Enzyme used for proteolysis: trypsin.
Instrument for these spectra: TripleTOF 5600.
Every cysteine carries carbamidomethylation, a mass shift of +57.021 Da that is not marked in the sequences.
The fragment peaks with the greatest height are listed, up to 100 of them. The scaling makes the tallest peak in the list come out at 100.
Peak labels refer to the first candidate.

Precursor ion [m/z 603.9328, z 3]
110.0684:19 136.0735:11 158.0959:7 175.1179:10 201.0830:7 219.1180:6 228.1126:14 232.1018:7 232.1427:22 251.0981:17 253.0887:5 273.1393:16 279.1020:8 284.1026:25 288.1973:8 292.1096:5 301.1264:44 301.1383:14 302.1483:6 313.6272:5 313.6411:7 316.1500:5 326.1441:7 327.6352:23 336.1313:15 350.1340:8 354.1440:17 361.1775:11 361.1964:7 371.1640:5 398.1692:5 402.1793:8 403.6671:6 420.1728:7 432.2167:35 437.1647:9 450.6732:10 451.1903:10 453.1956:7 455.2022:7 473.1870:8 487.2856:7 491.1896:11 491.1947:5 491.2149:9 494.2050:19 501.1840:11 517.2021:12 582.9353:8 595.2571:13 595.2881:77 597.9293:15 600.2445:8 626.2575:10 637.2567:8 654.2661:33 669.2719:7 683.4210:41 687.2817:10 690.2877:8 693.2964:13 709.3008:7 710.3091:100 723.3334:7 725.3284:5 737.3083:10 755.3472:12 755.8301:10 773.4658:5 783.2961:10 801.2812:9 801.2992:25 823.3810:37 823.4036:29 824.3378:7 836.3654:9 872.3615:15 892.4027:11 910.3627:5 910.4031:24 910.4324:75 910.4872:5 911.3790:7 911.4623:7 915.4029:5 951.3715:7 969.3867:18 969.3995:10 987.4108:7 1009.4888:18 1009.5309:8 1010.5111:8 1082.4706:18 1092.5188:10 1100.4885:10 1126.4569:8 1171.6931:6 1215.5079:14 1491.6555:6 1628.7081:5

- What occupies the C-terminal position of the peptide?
  R = arginine.

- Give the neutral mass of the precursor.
  Neutral mass = 3 × (m/z − 1.00728) = 1808.777 Da.

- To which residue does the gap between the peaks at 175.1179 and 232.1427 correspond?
  Taking the difference yields 57.0248, in agreement with glycine (G), residue mass 57.0215.

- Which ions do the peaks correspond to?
  110.0684 Imm-H | 136.0735 Imm-Y | 158.0959 y1-NH3 | 175.1179 y1 | 232.1427 y2 | 253.0887 internal DH | 273.1393 a2 | 279.1020 internal DY | 301.1264 b2 | 316.1500 internal SID | 327.6352 b5^2 | 336.1313 internal HTD-H2O | 350.1340 internal DYA | 354.1440 internal HTD | 361.1775 y3 | 402.1793 b3 | 432.2167 y4 | 450.6732 b7^2 | 491.1947 internal HTDH | 494.2050 b8^2 | 501.1840 internal TDHM(+15.99) | 517.2021 b4 | 595.2881 y5 | 597.9293 precursor-H2O^3 | 654.2661 b5 | 693.2964 y6-NH3 | 710.3091 y6 | 723.3334 y13-CH4SO^2 | 725.3284 b12^2 | 737.3083 b6-CH4SO | 755.3472 y13^2 | 783.2961 b6-H2O | 801.2992 b6 | 823.4036 y7 | 836.3654 b7-CH4SO | 892.4027 y8-H2O | 910.4324 y8 | 969.3867 b8-H2O | 987.4108 b8 | 1009.4888 y9 | 1082.4706 b9-H2O | 1100.4885 b9 | 1215.5079 b10 | 1491.6555 y13-H2O | 1628.7081 y14-H2O

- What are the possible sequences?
  YHTDHM(+15.99)VSIDYAEGR, firm

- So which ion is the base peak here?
  m/z: 710.3091 | Ion: y6 | Description: the last 6 residues (DYAEGR), charge 1+

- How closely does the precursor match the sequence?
  Error in ppm: -1.2 (calculated m/z 603.9335).

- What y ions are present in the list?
  y1, y2, y3, y4, y5, y6, y7, y8, y9 and y13.

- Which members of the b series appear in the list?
  b2, b3, b4, b5, b6, b7, b8, b9, b10 and b12.